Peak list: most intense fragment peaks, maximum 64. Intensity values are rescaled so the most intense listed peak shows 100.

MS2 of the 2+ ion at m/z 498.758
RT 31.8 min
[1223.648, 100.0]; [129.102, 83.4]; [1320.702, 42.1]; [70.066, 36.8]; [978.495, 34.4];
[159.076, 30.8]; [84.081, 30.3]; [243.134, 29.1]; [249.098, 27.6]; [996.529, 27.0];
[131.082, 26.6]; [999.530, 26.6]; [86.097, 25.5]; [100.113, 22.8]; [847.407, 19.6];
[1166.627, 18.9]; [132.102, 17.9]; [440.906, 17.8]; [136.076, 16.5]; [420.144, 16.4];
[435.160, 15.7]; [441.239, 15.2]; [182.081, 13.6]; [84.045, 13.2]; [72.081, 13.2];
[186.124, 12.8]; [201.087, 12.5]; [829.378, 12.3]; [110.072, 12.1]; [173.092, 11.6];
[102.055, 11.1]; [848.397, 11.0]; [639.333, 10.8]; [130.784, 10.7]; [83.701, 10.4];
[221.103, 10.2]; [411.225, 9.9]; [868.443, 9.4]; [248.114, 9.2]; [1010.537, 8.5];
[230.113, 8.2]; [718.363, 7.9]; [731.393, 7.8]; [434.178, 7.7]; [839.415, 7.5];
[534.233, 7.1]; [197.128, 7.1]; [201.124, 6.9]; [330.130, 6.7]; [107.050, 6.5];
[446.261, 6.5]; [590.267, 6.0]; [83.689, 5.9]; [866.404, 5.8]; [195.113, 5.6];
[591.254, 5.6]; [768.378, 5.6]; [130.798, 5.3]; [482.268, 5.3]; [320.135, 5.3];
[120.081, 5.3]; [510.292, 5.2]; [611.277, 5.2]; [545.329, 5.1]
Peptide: QHADVGKEL [99%]
Modifications: none; Explained intensity: 28%; Cleavages seen: 4 of 8; From protein: Fanconi anemia group D2 protein (FANCD2, Q9BXW9); Position in protein: 223-231; Species: Homo sapiens; Order not fixed by the main ion series: Q1-H2, A3-D4, G6-E8
Matched peaks:
- y1, 132.102
- y4, 446.261
- y5, 545.329
- y7, 731.393
- y2-H2O, 243.134
- b2-H2O, 248.114
- b2-NH3, 249.098
- b3-NH3, 320.135
- b4-H2O, 434.178
- b4-NH3, 435.160
- b5-NH3, 534.233
- b6-H2O, 590.267
- b6-NH3, 591.254
- b7-H2O, 718.363
- b8-H2O, 847.407
- b8-NH3, 848.397
- V immonium, 72.081
- E-H2O immonium, 84.045
- K-NH3 immonium, 84.081
- L/I immonium, 86.097
- E immonium, 102.055
- H immonium, 110.072
Probable co-eluting peptide: SAAEEVKTY (2+, m/z 499.25): b2 159.076, y1 182.081, b3 230.113, y3 411.225, y4 510.292, y5 639.333, y6 768.378, y7 839.415

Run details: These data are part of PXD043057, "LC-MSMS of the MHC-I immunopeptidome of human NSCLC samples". Biological source: Homo sapiens. Undigested sample; no protease applied. Instrument of acquisition: orbitrap.